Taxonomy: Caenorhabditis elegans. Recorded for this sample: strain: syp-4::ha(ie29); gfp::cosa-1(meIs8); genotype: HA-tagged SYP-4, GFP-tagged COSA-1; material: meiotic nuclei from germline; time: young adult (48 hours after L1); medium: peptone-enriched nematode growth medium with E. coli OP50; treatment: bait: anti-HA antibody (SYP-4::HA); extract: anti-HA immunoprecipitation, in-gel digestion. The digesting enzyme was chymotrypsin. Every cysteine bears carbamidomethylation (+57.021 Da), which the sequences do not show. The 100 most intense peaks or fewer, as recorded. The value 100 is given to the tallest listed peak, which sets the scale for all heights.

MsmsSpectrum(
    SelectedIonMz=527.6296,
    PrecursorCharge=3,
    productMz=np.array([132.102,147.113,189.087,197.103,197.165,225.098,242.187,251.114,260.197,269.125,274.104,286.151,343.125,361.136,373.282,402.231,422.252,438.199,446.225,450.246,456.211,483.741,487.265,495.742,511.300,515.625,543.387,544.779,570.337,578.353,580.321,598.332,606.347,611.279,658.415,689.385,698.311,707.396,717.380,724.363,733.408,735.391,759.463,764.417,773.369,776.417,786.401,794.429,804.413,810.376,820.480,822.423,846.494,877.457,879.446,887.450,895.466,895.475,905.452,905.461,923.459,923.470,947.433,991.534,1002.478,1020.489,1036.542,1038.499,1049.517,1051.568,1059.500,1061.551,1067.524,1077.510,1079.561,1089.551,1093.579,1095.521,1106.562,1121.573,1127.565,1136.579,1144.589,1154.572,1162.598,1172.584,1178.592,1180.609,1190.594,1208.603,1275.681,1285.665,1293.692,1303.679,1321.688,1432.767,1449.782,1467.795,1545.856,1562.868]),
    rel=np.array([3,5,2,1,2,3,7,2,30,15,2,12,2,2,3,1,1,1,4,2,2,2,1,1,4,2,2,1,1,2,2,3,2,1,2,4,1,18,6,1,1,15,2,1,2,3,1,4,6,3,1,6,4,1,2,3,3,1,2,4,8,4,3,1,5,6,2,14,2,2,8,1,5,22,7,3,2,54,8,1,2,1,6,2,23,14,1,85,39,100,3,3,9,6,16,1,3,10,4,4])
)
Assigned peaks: 1208.603 [b11], 1180.609 [a11], 1095.521 [b10], 1190.594 [b11-18], 260.197 [y2], 1077.510 [b10-18], 707.396 [a6], 1321.688 [b12], 735.391 [b6], 269.125 [b2-17], 1038.499 [b9], 286.151 [b2], 1293.692 [a12], 242.187 [y2-18], 1303.679 [b12-18], 1020.489 [b9-18], 822.423 [b7], 804.413 [b7-18], 717.380 [b6-18], 1067.524 [a10], 511.300 [b4], 923.470 [b8], 794.429 [a7], 846.494 [y8], 905.461 [b8-18], 1449.782 [b13], 225.098 [internal SH], 598.332 [b5], 132.102 [y1], 373.282 [y3], 580.321 [b5-18], 543.387 [y5], 759.463 [y7], 450.246 [internal PKSH], 274.104 [internal TDG], 361.136 [internal STDG], 189.087 [internal ST], 658.415 [y6], 197.103 [internal SH-28], 1432.767 [b13-17], 570.337 [a5], 895.475 [a8]
Candidate sequences: {"ERPKSHSTDGLIKL": 0.99}
Elemental formula: C68H117N21O22
Precursor error: -0.8 ppm
Share of listed intensity explained: 74%
Bond coverage: 11 of 13
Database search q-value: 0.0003
Protein: Probable citrate synthase, mitochondrial (cts-1, P34575)
Residues: 449-462
Stretches of unproven order: E1-R2, P3-K4